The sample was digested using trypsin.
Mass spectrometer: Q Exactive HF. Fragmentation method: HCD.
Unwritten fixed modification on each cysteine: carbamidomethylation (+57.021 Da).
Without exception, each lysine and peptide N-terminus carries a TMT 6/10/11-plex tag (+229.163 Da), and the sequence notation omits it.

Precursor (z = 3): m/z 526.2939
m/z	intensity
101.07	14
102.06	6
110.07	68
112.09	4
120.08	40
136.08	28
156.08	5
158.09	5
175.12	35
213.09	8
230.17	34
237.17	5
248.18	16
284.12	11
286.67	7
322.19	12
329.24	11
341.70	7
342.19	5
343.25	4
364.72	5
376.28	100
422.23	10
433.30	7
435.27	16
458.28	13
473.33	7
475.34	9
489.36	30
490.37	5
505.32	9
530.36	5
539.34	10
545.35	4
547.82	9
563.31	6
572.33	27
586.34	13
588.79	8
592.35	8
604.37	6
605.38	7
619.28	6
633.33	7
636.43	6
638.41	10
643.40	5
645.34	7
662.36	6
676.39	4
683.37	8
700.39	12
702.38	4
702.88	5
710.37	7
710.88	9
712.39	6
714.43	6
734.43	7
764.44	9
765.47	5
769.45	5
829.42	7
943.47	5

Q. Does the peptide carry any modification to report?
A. No reportable modification.

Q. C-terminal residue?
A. Arginine, R.

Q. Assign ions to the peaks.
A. E immonium 102.06; R-NH3 immonium 112.09; F immonium 120.08; y_1-NH3 158.09; y_1 175.12; intact tag 230.17; b_4^2 364.72; b_5^2 422.23; b_8^2 588.79; y_5 605.38; b_9^2 645.34; y_6 734.43

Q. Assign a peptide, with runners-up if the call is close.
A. NLRDDEGFIIR (high, 98%)